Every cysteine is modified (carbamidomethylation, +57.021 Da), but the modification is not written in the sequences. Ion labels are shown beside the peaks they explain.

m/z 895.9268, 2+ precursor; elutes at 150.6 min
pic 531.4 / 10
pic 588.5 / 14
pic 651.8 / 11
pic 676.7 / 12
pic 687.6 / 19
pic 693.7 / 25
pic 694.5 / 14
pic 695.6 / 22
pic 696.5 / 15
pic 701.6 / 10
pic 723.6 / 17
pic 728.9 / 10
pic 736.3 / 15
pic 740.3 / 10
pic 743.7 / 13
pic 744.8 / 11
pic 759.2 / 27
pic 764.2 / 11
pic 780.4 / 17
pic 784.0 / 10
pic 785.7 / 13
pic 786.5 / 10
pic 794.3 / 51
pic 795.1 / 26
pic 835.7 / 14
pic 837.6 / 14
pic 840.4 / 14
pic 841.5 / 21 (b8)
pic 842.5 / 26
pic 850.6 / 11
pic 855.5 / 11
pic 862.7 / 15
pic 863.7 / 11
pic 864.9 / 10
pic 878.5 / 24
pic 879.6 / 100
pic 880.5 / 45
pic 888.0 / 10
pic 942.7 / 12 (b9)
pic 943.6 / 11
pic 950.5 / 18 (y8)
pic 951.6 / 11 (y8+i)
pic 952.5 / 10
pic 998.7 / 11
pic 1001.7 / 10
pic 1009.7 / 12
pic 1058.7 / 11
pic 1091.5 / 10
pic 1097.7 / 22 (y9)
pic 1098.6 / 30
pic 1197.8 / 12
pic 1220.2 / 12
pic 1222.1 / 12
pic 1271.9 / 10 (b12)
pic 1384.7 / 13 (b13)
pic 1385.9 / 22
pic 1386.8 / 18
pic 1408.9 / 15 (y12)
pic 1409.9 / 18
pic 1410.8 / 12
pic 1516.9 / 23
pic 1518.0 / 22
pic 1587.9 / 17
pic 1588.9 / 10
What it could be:
#1 DVPAPDVFTNSQIMAW (prob. 55%)
Neutral mass: 1789.839 Da

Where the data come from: The sample is from Bacillus subtilis subsp. subtilis str. 168. Sample details: strain: 168 trp+; material: cells; extract: trypsin digest; method: LTQ Orbitrap Elite, CID. Proteins were cut into peptides with trypsin. Precursor fragmentation: CID. Low-resolution MS/MS; allow 0.5 m/z on fragment masses.